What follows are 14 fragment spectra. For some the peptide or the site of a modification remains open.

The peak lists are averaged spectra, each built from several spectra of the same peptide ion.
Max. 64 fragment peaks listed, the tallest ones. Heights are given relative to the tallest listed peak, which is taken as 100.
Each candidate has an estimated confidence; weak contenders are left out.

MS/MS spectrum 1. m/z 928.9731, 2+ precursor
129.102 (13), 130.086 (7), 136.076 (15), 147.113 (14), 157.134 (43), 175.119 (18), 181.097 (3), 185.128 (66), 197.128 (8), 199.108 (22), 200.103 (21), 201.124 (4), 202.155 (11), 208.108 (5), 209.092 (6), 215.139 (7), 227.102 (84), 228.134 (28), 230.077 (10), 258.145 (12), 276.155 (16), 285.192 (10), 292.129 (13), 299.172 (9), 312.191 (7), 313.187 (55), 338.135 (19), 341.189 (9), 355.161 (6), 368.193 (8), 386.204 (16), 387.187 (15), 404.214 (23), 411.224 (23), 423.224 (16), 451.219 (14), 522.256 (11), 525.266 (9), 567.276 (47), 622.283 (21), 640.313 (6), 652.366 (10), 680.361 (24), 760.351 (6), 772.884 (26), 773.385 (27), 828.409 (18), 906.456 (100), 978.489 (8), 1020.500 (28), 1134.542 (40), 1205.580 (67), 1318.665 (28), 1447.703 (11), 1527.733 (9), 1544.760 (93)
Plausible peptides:
1) LAQPEIANNPELYQEK	99%
Matched intensity: 82%; From protein: Protein YdgA (ydgA, P77804); Protein's organism: Escherichia coli
Peak assignments:
129.102	y1-H2O
130.086	y1-NH3
136.076	Y immonium
147.113	y1
157.134	a2
185.128	b2
199.108	internal PE-CO
200.103	internal AQ
209.092	internal PE-H2O
227.102	internal PE
258.145	y2-H2O
276.155	y2
285.192	a3
292.129	internal YQ
299.172	internal IAN
313.187	b3
355.161	internal QPE
386.204	y3-H2O
387.187	y3-NH3
404.214	y3
411.224	internal PEIA
522.256	b5-NH3
525.266	internal PEIAN
567.276	y4
652.366	b6
680.361	y5
760.351	internal PELYQE
772.884	y13++
773.385	y13++ 13C
906.456	y7
1020.500	y8
1134.542	y9
1205.580	y10
1318.665	y11
1447.703	y12
1527.733	y13-NH3
1544.760	y13

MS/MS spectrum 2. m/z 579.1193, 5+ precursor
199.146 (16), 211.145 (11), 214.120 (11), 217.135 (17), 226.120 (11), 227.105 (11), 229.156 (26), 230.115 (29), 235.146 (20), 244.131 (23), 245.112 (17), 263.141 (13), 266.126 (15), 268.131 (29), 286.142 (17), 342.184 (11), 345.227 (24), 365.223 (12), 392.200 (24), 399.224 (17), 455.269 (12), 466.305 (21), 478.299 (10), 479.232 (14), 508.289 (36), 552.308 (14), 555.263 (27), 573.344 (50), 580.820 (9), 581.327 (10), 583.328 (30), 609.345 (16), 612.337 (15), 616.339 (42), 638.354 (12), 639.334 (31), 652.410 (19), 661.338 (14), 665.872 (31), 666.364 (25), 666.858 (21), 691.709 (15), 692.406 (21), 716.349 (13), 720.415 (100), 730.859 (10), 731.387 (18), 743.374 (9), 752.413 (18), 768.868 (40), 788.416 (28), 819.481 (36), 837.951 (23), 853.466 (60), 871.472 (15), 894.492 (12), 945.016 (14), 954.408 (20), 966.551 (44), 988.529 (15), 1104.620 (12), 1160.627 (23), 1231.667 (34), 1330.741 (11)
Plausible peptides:
1) KISPFFVPSTIVNMVAGHLTIMYGLR	99%
Matched intensity: 64%; From protein: 3-oxoacyl-[acyl-carrier-protein] synthase 2 (fabF, P0AAI5); Protein's organism: Escherichia coli
Peak assignments:
214.120	internal VN
266.126	internal AGH
268.131	internal PST-H2O
286.142	internal PST
345.227	y3
392.200	internal PFF
399.224	internal PSTI
479.232	internal SPFF
508.289	y4
552.308	y9++
573.344	b5
580.820	y10++
581.327	y10++ 13C
612.337	internal PSTIVN
616.339	y11++
639.334	y5
665.872	y12++
666.364	y12++ 13C
666.858	y12++ 13C2
691.709	y19+++
720.415	b6
731.387	y13++
752.413	y6
788.416	y14++
819.481	b7
837.951	y15++
853.466	y7
894.492	y16++
945.016	y17++
966.551	y8
988.529	y18++
1104.620	b10
1160.627	y10
1231.667	y11
1330.741	y12

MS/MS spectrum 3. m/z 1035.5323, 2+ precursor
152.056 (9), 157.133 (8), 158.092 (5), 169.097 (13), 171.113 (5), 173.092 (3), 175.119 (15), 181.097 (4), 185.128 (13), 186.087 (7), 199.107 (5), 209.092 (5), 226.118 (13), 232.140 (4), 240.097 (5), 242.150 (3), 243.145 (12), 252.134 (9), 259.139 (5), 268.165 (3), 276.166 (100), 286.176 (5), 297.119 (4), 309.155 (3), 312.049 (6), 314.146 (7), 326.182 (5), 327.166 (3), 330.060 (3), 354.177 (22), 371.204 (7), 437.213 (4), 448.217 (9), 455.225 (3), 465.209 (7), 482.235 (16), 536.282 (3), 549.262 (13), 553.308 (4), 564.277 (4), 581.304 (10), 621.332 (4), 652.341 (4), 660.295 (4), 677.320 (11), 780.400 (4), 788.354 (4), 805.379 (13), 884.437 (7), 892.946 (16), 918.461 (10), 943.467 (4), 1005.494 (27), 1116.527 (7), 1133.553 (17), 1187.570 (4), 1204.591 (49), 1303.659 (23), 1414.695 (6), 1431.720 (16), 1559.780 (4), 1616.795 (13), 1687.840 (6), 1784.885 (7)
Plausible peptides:
1) LATPAGQQVAQSLQQTGDTR	99%
Matched intensity: 84%
Peak assignments:
157.133	a2
158.092	y1-NH3
169.097	internal PA
171.113	internal VA
173.092	internal AT
175.119	y1
181.097	internal TP-H2O
185.128	b2
186.087	internal GQ
199.107	internal TP
226.118	internal PAG
242.150	internal LQ
259.139	y2-NH3
268.165	b3-H2O
276.166	y2
286.176	b3
314.146	internal GQQ
327.166	internal TPAG
354.177	internal PAGQ
448.217	y4
482.235	internal PAGQQ
549.262	y5
581.304	internal PAGQQV
621.332	b7-H2O
660.295	y6-NH3
677.320	y6
788.354	y7-NH3
805.379	y7
884.437	y17-NH3++
892.946	y17++
918.461	y8
943.467	y18++
1005.494	y9
1116.527	y10-NH3
1133.553	y10
1187.570	y11-NH3
1204.591	y11
1303.659	y12
1414.695	y13-NH3
1431.720	y13
1559.780	y14
1616.795	y15
1687.840	y16
1784.885	y17

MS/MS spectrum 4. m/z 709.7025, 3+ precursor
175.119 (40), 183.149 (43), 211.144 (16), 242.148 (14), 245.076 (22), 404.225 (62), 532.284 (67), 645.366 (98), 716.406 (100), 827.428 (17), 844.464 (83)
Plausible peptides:
1) LDPIETASVDELQALQTQR	90%
Matched intensity: 97%; From protein: Phenylacetate-coenzyme A ligase (paaK, P76085); Protein's organism: Escherichia coli
Peak assignments:
175.119	y1
183.149	internal PI-CO
211.144	internal PI
242.148	internal LQ
245.076	internal DE
404.225	y3
532.284	y4
645.366	y5
716.406	y6
844.464	y7

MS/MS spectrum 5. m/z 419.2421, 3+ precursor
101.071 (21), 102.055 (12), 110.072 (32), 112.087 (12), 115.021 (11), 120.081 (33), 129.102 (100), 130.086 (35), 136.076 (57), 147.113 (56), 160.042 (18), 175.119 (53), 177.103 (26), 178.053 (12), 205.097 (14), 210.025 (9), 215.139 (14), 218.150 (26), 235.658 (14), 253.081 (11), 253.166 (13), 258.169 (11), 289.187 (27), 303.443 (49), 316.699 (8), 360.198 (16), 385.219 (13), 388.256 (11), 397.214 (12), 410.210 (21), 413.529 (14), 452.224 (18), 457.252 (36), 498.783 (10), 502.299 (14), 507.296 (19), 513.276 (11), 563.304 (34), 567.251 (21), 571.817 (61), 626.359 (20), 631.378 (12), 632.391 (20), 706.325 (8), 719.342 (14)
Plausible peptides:
1) LERVQQNVAAK	99%
Matched intensity: 47%
Peak assignments:
101.071	Q immonium
102.055	E immonium
112.087	R-NH3 immonium
129.102	y1-H2O
130.086	y1-NH3
147.113	y1
215.139	a2
218.150	y2
289.187	y3
385.219	internal ERV
388.256	y4
498.783	y9-NH3++
502.299	y5
507.296	y9++
513.276	internal ERVQ
563.304	y10-NH3++
571.817	y10++
626.359	b5

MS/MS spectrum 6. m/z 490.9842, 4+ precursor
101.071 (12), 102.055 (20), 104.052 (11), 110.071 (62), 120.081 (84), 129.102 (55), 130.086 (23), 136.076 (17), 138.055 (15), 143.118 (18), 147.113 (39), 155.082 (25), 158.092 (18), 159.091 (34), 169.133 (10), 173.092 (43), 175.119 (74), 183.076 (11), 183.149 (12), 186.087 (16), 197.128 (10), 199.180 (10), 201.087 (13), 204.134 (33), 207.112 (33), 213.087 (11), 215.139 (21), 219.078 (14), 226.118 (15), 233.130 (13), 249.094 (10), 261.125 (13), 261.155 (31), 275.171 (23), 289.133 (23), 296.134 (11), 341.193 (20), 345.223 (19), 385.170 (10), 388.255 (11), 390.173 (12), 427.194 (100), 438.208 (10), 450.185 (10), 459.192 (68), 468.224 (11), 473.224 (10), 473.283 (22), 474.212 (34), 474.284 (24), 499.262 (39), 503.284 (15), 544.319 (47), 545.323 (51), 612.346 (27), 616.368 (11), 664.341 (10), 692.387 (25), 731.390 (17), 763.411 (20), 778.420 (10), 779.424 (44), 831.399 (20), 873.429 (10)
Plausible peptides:
1) LEEWQHQHPDATLDNK	60%
Peak assignments:
101.071	Q immonium
102.055	E immonium
110.071	H immonium
129.102	y1-H2O
130.086	y1-NH3
147.113	y1
159.091	W immonium
215.139	a2
261.155	y2
873.429	y8

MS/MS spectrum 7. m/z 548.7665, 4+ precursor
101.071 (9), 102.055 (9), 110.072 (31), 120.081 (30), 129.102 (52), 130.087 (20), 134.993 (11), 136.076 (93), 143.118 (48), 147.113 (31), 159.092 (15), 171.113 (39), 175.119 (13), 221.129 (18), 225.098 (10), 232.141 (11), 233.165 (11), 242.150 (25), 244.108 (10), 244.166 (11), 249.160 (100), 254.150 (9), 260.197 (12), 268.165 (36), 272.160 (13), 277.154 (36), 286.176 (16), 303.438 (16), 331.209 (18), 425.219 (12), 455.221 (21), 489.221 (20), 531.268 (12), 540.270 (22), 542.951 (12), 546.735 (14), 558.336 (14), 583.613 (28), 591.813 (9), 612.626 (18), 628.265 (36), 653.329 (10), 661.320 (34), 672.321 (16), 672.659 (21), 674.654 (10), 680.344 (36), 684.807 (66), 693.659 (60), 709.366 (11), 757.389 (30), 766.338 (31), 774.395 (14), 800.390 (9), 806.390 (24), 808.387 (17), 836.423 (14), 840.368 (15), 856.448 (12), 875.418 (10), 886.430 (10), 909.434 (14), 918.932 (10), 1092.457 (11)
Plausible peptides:
1) LGWSHGDQEIFTREEM[Oxidation]IK	90%
Matched intensity: 32%; From protein: Glutamate--tRNA ligase (gltX, P04805); Protein's organism: Escherichia coli
Peak assignments:
101.071	Q immonium
102.055	E immonium
110.072	H immonium
120.081	F immonium
129.102	y1-H2O
130.087	y1-NH3
143.118	a2
147.113	y1
159.092	W immonium
171.113	b2
260.197	y2
583.613	y14+++
591.813	y9++
612.626	y15+++
674.654	y16+++
693.659	y17+++
774.395	y13-CH4SO++
806.390	y13++
909.434	y15-H2O++

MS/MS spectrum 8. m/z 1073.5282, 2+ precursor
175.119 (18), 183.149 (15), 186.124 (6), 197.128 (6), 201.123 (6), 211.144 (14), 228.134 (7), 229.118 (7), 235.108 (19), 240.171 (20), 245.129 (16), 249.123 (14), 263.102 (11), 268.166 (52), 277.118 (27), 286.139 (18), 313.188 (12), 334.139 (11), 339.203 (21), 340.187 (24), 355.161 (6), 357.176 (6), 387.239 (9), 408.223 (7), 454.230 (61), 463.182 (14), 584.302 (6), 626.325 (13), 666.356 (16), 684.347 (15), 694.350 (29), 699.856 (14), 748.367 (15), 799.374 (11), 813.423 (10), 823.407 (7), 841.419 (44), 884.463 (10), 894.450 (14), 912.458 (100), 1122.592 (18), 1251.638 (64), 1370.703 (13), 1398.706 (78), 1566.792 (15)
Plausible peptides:
1) LDGASLHFAPLEFPAVADFE	99%
Matched intensity: 84%; From protein: Uridine phosphorylase (udp, P12758); Protein's organism: Escherichia coli
Peak assignments:
183.149	internal PL-CO
201.123	a2
211.144	internal PL
229.118	b2
235.108	internal DF-CO
245.129	internal FP
263.102	internal DF
268.166	internal PAV
277.118	y2-H2O
286.139	b3
334.139	internal ADF
339.203	internal PAVA
340.187	internal PLE
357.176	b4
454.230	internal PAVAD
463.182	y4-H2O
584.302	internal PLEFP
626.325	b12++
666.356	a7
694.350	b7
699.856	b13++
813.423	a8
823.407	b8-H2O
841.419	b8
884.463	a9
894.450	b9-H2O
912.458	b9
1122.592	b11
1251.638	b12
1370.703	a13
1398.706	b13
1566.792	b15

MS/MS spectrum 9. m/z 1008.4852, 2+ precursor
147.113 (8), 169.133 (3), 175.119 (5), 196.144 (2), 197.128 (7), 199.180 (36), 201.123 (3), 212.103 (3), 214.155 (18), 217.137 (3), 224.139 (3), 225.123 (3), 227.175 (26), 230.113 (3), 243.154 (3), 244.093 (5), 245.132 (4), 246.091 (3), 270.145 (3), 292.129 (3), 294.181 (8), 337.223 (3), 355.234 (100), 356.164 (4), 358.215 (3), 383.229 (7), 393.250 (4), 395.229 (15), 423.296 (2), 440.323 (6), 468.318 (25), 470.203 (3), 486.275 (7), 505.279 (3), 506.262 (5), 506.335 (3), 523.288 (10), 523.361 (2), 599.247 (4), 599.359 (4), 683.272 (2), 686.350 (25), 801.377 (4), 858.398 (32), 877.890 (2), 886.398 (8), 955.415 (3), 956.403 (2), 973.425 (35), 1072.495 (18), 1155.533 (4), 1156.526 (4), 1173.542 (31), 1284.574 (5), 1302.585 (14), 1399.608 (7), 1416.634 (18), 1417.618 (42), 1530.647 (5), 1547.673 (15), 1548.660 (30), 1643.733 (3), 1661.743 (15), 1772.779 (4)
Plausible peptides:
1) LIQLMN[Deamidated]ETVDGDYQTFK	99%
Matched intensity: 82%; From protein: Pyruvate dehydrogenase E1 component (aceE, P0AFG8); Protein's organism: Escherichia coli
Peak assignments:
147.113	y1
199.180	a2
201.123	internal TV
212.103	internal QT-H2O
217.137	internal LM-CO
227.175	b2
230.113	internal QT
245.132	internal LM
292.129	internal YQ
294.181	y2
337.223	b3-H2O
355.234	b3
395.229	y3
440.323	a4
468.318	b4
486.275	internal IQLM
505.279	y4-H2O
506.262	y4-NH3
523.288	y4
599.359	b5
686.350	y5
801.377	y6
858.398	y7
886.398	y15-H2O++
955.415	y8-H2O
956.403	y8-NH3
973.425	y8
1072.495	y9
1155.533	y10-H2O
1156.526	y10-H2O 13C
1173.542	y10
1284.574	y11-H2O
1302.585	y11
1399.608	y12-H2O
1417.618	y12
1530.647	y13-H2O
1548.660	y13
1643.733	y14-H2O
1661.743	y14
1772.779	y15-NH3

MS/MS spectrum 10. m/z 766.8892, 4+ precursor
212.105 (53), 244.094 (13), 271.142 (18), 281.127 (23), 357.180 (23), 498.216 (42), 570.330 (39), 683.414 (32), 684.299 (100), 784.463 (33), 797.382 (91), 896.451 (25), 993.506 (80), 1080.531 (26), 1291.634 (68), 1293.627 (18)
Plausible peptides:
1) KQEAILTWGNYQDLLPNSPVLWC[Carbamidomethyl]YR	90%
Matched intensity: 91%; From protein: Trehalose-6-phosphate hydrolase (treC, P28904); Protein's organism: Escherichia coli
Peak assignments:
212.105	internal PN
244.094	internal QD
357.180	internal QDL
498.216	y3
570.330	b5
683.414	b6
684.299	y4
784.463	b7
797.382	y5
896.451	y6
993.506	y7
1080.531	y8
1291.634	y10

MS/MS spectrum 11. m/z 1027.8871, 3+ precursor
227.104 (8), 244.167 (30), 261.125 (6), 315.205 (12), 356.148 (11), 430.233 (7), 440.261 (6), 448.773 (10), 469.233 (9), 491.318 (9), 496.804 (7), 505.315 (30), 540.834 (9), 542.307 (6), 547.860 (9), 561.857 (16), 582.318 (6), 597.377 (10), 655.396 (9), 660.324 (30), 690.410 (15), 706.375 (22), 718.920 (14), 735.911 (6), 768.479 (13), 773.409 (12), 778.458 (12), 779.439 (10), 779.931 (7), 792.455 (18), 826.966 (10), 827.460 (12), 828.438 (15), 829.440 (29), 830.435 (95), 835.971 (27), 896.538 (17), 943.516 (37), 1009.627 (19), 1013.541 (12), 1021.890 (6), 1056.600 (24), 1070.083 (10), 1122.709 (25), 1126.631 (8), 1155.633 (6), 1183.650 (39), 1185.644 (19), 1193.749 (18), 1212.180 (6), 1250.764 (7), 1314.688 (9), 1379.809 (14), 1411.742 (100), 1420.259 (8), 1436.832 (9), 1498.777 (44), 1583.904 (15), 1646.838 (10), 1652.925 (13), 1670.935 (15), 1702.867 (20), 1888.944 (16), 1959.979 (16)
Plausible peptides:
1) KRQELLQLIAGEGFSPEELLGITEDAPK	99%
Matched intensity: 84%
Peak assignments:
227.104	internal PE
244.167	y2
315.205	y3
356.148	internal PEE
430.233	y4
440.261	b7-NH3++
448.773	b7++
469.233	internal PEEL
496.804	b8-NH3++
505.315	b8++
542.307	b4
561.857	b9++
582.318	internal PEELL
597.377	b10++
655.396	b5
660.324	y6
690.410	b12++
706.375	y13++
718.920	b13++
768.479	b6
773.409	y7
792.455	b14++
826.966	b15-H2O++
827.460	b15-NH3++
830.435	y8
835.971	b15++
896.538	b7
943.516	y9
1009.627	b8
1013.541	b18++
1021.890	p-H2O+++
1056.600	y10
1070.083	b19++
1122.709	b9
1126.631	b20++
1185.644	y11
1193.749	b10
1250.764	b11
1314.688	y12
1379.809	b12
1411.742	y13
1436.832	b13
1498.777	y14
1583.904	b14
1652.925	b15-H2O
1670.935	b15
1702.867	y16
1888.944	y18
1959.979	y19

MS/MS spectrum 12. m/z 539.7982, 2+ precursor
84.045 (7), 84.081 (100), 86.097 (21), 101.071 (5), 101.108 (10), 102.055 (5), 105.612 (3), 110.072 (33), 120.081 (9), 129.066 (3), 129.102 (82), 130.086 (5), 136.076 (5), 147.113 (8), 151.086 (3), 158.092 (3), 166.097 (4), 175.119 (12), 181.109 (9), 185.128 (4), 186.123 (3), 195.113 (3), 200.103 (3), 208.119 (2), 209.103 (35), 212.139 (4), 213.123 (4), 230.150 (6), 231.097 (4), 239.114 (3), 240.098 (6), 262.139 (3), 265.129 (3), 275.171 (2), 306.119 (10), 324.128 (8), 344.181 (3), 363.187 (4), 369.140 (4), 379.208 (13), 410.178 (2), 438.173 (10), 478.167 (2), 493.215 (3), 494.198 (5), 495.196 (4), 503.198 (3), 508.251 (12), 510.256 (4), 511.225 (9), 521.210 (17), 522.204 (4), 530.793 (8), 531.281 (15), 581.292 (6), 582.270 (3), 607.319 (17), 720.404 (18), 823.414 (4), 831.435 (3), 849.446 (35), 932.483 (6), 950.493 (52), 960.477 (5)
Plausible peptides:
1) KTELVEGFR	99%
Matched intensity: 52%; From protein: Amino-acid acetyltransferase (argA, P0A6C5); Protein's organism: Escherichia coli
Peak assignments:
84.045	E-H2O immonium
84.081	K-NH3 immonium
86.097	L/I immonium
101.108	a1
102.055	E immonium
120.081	F immonium
158.092	y1-NH3
175.119	y1
212.139	b2-H2O
213.123	b2-NH3
230.150	b2
344.181	internal TEL
379.208	y3
508.251	y4
530.793	p-H2O++
531.281	p-NH3++
607.319	y5
720.404	y6
831.435	y7-H2O
849.446	y7
932.483	y8-H2O
950.493	y8

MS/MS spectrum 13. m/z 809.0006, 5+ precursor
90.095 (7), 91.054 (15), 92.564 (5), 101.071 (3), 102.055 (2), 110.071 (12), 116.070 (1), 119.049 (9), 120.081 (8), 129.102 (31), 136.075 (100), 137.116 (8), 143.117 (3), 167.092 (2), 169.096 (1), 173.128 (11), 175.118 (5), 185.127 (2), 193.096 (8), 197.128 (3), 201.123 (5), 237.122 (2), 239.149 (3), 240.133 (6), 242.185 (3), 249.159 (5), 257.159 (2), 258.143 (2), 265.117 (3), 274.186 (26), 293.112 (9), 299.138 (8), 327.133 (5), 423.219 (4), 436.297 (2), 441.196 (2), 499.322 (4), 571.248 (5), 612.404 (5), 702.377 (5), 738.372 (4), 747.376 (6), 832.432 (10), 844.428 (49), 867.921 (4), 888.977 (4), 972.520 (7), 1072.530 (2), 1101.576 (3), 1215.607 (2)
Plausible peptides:
1) LKKEIPDEVHVDPYLCTYYYEINN[Deamidated]QKPPFNDVR	80%
2) LKKEIPDEVHVDPYLCTYYYEIN[Deamidated]NQKPPFNDVR	10%
From protein: Periplasmic oligopeptide-binding protein OppA (oppA, P23843); Protein's organism: Escherichia coli
Peak assignments (first sequence):
101.071	Q immonium
102.055	E immonium
110.071	H immonium
120.081	F immonium
136.075	Y immonium
175.118	y1
237.122	internal TY-CO
240.133	internal KE-H2O
242.185	b2
257.159	y2-NH3
258.143	internal KE
265.117	internal TY
274.186	y2
293.112	internal YE
299.138	internal YY-CO
327.133	internal YY
441.196	internal PDEV
499.322	b4
571.248	internal PPFND
612.404	b5
702.377	b12++
747.376	y6
832.432	b14++
844.428	y7
867.921	y14++
888.977	b15++
972.520	y8
1072.530	b18++
1215.607	y10

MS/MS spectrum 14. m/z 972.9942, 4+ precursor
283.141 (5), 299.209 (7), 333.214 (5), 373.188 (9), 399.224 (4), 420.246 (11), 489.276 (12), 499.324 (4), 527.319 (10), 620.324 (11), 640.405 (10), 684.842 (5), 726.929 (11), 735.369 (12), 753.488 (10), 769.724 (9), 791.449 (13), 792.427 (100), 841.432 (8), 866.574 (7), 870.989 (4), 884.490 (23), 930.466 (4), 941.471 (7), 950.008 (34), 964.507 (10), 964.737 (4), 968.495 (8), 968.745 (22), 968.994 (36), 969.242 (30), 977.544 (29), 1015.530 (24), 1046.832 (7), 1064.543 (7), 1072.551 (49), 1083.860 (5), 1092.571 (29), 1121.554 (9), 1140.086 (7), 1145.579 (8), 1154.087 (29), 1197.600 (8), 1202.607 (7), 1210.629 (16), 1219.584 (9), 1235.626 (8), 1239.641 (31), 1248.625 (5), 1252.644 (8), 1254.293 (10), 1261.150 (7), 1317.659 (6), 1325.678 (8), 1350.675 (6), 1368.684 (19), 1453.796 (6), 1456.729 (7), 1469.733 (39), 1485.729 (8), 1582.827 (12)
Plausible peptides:
1) KGIEVLLLSDRIDEWMMNYLTEFDGKPFQSVSK	99%
Matched intensity: 88%; From protein: Chaperone protein HtpG (htpG, P0A6Z3); Protein's organism: Escherichia coli
Peak assignments:
299.209	b3
333.214	y3
373.188	internal PFQ
399.224	internal GIEV
420.246	y4
489.276	y9++
499.324	a5
527.319	b5
620.324	y11++
640.405	b6
684.842	y12++
726.929	b13++
735.369	y13++
753.488	b7
769.724	b19+++
791.449	b14++
792.427	y7
866.574	b8
884.490	b15++
930.466	y16++
950.008	b16++
968.495	p-H2O++++
968.745	p-NH3++++
968.994	p-NH3++++ 13C
969.242	p-NH3++++ 13C2
977.544	y9
1015.530	b17++
1072.551	b18++
1083.860	y27+++
1092.571	y10
1121.554	y28+++
1145.579	b19-NH3++
1154.087	b19++
1197.600	y30+++
1210.629	b20++
1239.641	y11
1252.644	b21-NH3++
1254.293	y32+++
1261.150	b21++
1325.678	b22++
1350.675	y12-H2O
1368.684	y12
1456.729	b24++
1469.733	y13
1582.827	y14

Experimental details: The origin of the sample is Escherichia coli. Method used for fragmentation: HCD.